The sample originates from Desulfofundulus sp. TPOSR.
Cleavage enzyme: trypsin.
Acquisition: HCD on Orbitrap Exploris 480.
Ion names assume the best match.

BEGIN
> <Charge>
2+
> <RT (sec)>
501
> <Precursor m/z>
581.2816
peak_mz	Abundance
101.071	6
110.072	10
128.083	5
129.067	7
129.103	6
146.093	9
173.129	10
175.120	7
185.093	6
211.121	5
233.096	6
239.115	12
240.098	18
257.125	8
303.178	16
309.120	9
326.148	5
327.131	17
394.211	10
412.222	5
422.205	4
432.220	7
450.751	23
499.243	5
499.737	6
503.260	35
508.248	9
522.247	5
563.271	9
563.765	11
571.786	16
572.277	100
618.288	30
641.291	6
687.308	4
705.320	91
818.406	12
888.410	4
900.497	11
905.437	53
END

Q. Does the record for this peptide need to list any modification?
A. None.

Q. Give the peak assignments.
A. 572.277 -> parent-H2O^2+ | 705.320 -> y6 | 905.437 -> y8 | 503.260 -> y4 | 618.288 -> y5 | 240.098 -> b2-NH3 | 327.131 -> b3-NH3 | 303.178 -> y2 | 818.406 -> y7 | 239.115 -> b2-H2O | 508.248 -> y9-H2O^2+ | 257.125 -> b2 | 175.120 -> y1 | 432.220 -> y3 | 641.291 -> b6-H2O | 101.071 -> a1 | 326.148 -> b3-H2O | 687.308 -> y6-H2O | 888.410 -> y8-NH3

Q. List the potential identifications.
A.
  QQSISDAEQR [secure]

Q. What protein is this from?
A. Keratin, type II cytoskeletal 1 (KRT1, P04264, Homo sapiens), residues 423 to 432.